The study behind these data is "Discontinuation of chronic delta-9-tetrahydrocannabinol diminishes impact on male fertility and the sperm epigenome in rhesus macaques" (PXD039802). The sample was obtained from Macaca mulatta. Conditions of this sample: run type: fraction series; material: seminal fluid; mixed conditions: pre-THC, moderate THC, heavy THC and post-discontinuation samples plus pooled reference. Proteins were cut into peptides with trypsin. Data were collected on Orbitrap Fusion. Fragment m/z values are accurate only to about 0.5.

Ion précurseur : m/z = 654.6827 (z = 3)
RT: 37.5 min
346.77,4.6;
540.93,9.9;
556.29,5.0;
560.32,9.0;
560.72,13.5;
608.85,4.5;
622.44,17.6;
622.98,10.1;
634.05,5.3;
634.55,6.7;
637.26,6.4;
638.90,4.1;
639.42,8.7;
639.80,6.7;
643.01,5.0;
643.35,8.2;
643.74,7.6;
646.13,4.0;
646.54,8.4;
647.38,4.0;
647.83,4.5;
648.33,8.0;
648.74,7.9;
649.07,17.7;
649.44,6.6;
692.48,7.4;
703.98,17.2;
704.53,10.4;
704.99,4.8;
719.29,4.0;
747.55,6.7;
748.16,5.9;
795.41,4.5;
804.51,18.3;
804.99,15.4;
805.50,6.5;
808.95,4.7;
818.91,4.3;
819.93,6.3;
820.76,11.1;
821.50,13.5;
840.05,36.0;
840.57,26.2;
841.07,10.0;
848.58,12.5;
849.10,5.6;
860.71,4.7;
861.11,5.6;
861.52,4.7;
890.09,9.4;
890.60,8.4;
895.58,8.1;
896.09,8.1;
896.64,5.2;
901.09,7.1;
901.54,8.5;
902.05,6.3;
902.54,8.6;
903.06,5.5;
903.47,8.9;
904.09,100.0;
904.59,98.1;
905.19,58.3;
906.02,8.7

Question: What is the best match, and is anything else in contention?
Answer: [TMTpro]-K[TMTpro]SQQYYSNAQH
Match probability: 99%

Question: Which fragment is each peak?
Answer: 556.29 is y5, 719.29 is y6, 540.93 is b4 2+, 622.44 is b5 2+, 703.98 is b6 2+, 747.55 is b7 2+, 804.51 is b8 2+, 840.05 is b9 2+, 904.09 is b10 2+, 649.07 is parent-H2O 3+

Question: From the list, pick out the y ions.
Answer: y5 and y6.

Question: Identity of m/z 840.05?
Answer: Identity of m/z 840.05: b9 2+ - the first 9 residues (KSQQYYSNA), charge 2+.

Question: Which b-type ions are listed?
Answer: b4, b5, b6, b7, b8, b9 and b10.

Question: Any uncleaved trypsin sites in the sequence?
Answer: The chain stayed uncut after K1, which makes 1.